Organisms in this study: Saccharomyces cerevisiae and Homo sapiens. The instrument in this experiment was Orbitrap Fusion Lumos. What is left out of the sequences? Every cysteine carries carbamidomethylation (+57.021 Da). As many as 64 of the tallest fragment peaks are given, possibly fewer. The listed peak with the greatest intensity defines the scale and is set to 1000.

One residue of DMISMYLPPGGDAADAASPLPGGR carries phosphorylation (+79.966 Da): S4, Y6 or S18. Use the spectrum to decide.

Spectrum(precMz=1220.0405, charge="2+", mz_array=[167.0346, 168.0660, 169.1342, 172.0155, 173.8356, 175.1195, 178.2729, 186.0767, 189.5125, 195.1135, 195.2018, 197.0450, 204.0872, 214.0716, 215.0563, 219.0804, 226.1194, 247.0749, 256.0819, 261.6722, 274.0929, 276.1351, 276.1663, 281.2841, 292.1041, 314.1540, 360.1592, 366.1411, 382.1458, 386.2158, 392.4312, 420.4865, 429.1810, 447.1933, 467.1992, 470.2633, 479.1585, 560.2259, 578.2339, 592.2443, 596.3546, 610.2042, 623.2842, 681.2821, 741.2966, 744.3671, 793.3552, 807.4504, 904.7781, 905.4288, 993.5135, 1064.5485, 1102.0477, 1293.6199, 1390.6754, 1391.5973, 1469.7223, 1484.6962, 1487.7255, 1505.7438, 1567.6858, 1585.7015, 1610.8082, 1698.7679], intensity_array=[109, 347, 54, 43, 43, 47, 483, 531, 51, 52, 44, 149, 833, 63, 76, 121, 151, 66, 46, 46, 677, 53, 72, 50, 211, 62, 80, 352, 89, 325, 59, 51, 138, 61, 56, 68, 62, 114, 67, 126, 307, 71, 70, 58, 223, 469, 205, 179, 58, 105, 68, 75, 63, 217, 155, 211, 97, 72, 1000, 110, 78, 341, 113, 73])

The site turns out to be S18: DMISMYLPPGGDAADAAS(ph)PLPGGR. What is seen for b6 at 741.2966, y15 at 1391.5973 and y17 at 1585.7015 fits S18 and does not fit Y6. Compatible with b6 at 741.2966, y15 at 1391.5973 and y17 at 1585.7015: S18. Not compatible: S4.

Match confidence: 0.99
Peak labels: 175.1195 [y1] | 195.1135 [int(PP)] | 219.0804 [a2] | 247.0749 [b2] | 360.1592 [b3] | 382.1458 [int(SMY)] | 386.2158 [y4] | 429.1810 [b4-H2O] | 447.1933 [b4] | 560.2259 [b5-H2O] | 578.2339 [b5] | 596.3546 [y6] | 741.2966 [b6] | 744.3671 [y17-H3PO4^2+] | 793.3552 [y17^2+] | 807.4504 [y9-H3PO4] | 905.4288 [y9] | 993.5135 [y11-H3PO4] | 1064.5485 [y12-H3PO4] | 1293.6199 [y15-H3PO4] | 1390.6754 [y16-H3PO4] | 1391.5973 [y15] | 1487.7255 [y17-H3PO4] | 1567.6858 [y17-H2O] | 1585.7015 [y17]